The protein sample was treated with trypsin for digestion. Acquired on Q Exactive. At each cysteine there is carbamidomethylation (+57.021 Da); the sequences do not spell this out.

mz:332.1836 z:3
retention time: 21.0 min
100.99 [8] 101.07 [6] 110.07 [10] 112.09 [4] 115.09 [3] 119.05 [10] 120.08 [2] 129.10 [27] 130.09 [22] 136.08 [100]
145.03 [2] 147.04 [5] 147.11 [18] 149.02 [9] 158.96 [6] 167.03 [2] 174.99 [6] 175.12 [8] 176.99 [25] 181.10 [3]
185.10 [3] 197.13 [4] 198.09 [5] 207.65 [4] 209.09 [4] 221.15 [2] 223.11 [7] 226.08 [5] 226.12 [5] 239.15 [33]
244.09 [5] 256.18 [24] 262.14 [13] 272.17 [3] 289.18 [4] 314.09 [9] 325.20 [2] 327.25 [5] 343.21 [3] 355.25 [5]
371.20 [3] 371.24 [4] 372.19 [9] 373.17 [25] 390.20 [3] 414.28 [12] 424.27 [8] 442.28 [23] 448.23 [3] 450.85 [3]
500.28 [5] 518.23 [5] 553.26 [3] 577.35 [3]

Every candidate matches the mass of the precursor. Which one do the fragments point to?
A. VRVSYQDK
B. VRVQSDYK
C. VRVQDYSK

A, VRVSYQDK.

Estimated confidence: very high, 99%
Peak assignments: imm. Q 101.07; imm. R-NH3 112.09; b2-NH3(2+) 120.08; y1-H2O 129.10; y1-NH3 130.09; imm. Y 136.08; y1 147.11; b2-NH3 239.15; int QD 244.09; b2 256.18; y2 262.14; int RVS-H2O 325.20; a3 327.25; int RVS 343.21; b3 355.25; y3-H2O 372.19; y3-NH3 373.17; y3 390.20; a4 414.28; b4-H2O 424.27; b4 442.28; y7(2+) 448.23; y4 553.26